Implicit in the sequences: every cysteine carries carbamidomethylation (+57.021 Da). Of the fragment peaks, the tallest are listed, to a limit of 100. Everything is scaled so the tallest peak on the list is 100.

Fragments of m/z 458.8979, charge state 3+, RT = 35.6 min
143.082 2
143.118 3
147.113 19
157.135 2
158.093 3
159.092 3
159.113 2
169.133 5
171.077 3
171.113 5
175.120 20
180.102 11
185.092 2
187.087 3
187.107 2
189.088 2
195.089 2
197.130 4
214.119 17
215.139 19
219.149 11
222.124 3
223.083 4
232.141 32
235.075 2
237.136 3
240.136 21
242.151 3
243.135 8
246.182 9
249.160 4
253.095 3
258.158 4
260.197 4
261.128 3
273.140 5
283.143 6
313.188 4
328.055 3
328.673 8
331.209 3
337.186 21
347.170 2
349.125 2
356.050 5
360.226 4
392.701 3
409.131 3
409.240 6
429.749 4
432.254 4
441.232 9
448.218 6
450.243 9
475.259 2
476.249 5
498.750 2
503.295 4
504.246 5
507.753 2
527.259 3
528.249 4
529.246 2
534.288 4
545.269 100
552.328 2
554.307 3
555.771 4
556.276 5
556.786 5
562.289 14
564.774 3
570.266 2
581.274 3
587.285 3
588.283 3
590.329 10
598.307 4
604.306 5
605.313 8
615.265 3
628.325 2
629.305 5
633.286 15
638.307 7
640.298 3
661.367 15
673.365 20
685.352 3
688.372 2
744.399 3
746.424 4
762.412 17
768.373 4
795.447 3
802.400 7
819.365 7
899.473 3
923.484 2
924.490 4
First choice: VFNDHTASATGVR (confidence 99%)
Modified residues: none
Molecular formula: C58H91N19O20
Precursor mass error: +2.2 ppm
Intensity explained: 20%
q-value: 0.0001
Fragment matches: 158.093 (y1-NH3); 175.120 (y1); 219.149 (a2); 331.209 (y3); 432.254 (y4); 441.232 (y9-H2O^2); 450.243 (y9^2); 498.750 (y10-H2O^2); 503.295 (y5); 507.753 (y10^2); 555.771 (y11-H2O^2); 556.276 (y11-H2O^2+i); 564.774 (y11^2); 590.329 (y6); 629.305 (y12-H2O^2); 638.307 (y12^2); 661.367 (y7); 744.399 (y8-H2O); 762.412 (y8); 899.473 (y9)

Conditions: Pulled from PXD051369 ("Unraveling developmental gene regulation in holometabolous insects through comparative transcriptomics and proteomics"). Sample from Bombyx mori. The sample: material: whole animal; time: pupa, day 3 post-pupation; stage: pupa. Proteins were cut into peptides with trypsin. Instrument and fragmentation method: Orbitrap Exploris 480, HCD.